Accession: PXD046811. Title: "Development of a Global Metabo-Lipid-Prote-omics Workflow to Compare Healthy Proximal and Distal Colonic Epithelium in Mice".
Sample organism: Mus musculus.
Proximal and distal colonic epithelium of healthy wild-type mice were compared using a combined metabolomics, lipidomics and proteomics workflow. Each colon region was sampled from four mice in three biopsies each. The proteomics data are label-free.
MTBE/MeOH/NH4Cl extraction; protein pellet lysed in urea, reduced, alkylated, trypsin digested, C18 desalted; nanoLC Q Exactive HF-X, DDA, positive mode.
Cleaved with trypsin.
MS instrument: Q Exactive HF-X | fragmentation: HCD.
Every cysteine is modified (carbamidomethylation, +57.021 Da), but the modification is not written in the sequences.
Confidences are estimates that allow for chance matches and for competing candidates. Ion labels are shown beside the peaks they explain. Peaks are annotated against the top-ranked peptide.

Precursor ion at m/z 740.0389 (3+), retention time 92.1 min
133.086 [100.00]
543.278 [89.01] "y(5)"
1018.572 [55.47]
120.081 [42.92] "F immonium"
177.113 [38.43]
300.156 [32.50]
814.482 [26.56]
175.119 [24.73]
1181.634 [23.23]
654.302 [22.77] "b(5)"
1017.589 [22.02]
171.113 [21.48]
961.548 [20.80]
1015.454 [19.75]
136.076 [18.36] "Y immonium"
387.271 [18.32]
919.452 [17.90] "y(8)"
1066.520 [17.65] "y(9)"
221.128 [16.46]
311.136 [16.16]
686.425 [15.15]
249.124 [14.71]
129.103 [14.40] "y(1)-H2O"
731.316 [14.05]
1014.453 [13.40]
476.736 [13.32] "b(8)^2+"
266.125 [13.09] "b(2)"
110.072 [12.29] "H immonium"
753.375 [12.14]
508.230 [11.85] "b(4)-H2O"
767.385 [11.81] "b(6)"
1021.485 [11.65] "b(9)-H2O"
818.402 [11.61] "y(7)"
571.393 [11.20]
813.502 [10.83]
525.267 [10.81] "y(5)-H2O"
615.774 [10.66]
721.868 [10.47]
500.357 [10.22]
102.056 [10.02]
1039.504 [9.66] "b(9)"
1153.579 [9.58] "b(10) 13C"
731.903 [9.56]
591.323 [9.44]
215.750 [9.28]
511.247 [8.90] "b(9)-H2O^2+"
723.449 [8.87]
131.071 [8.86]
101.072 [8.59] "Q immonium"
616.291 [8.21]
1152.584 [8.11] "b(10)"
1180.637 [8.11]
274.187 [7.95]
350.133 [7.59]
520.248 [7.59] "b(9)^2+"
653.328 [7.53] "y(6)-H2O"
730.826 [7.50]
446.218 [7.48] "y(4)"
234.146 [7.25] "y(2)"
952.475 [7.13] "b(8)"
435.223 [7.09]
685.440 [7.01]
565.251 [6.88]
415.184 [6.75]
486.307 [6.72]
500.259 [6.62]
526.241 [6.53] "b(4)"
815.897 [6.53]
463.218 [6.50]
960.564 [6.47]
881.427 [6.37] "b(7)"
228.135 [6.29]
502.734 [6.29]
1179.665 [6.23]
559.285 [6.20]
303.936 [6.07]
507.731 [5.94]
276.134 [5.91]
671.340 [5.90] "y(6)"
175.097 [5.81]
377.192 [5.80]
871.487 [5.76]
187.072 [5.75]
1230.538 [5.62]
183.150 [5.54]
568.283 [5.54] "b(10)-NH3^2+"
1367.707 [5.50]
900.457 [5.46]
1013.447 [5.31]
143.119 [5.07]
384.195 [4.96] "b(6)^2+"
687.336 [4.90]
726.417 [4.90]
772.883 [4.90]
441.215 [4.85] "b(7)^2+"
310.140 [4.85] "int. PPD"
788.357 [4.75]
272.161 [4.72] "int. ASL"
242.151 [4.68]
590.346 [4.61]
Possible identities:
* HQPYQLNASLFTFQPPDSK | 0.99
Modified residues: none
Elemental formula: C102H148N26O30
Monoisotopic mass: 2217.0855 Da
Precursor mass error: +4.2 ppm
Bonds covered: 14 of 18
Protein: Synaptopodin-2 (Synpo2, Q91YE8)
Species: Mus musculus
Observed mass: 2217.095 Da